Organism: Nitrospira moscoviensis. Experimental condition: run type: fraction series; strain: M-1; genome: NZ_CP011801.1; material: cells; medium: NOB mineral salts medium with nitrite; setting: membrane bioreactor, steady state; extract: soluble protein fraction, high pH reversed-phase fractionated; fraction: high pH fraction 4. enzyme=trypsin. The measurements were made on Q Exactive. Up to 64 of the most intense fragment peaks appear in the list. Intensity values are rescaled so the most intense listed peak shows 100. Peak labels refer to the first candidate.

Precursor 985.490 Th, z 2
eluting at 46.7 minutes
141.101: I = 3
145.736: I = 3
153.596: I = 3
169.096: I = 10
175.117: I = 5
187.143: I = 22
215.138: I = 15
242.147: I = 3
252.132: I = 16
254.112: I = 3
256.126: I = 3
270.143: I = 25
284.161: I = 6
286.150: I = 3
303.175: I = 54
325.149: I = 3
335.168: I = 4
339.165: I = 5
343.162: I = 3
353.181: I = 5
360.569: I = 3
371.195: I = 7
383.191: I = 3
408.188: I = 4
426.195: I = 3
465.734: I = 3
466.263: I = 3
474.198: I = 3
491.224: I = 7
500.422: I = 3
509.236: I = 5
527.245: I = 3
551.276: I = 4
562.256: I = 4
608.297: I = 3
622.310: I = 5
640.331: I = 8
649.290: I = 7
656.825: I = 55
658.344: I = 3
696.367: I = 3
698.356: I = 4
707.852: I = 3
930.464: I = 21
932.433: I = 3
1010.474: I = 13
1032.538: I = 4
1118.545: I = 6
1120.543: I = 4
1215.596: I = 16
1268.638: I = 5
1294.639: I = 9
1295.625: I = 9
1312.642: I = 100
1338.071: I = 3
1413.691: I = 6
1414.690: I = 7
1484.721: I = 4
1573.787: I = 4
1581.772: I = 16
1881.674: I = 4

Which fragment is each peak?
m/z 175.117: y1 +R
m/z 303.175: y2 +Q
m/z 562.256: y5 +SGD
m/z 649.290: y6 +S
m/z 930.464: y9 +PAL
m/z 1118.545: y11 +ST
m/z 1215.596: y12 +P
m/z 608.297: y12(2+)
m/z 1312.642: y13 +P
m/z 656.825: y13(2+)
m/z 1413.691: y14 +T
m/z 1484.721: y15 +A
m/z 1581.772: y16 +P
m/z 215.138: b2 +TI
m/z 658.344: b7
m/z 286.150: y2-17
m/z 1294.639: y13-18
m/z 1295.625: y13-17
m/z 698.356: y14-18(2+)
m/z 284.161: b3-18
m/z 371.195: b4-18
m/z 640.331: b7-18
m/z 187.143: a2
m/z 141.101: internal-PA-28
m/z 169.096: internal-PA
m/z 252.132: internal-PAT-18
m/z 256.126: internal-SPA
m/z 270.143: internal-PAT
m/z 343.162: internal-SSPA
m/z 383.191: internal-TPPS
m/z 551.276: internal-PATPPS
m/z 1414.690: y14 iso1

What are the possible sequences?
1. TISSPATPPSTPALSSGDQR [secure]

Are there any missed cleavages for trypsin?
Zero.

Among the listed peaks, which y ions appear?
y1, y2, y5, y6, y9, y11, y12, y13, y14, y15 and y16.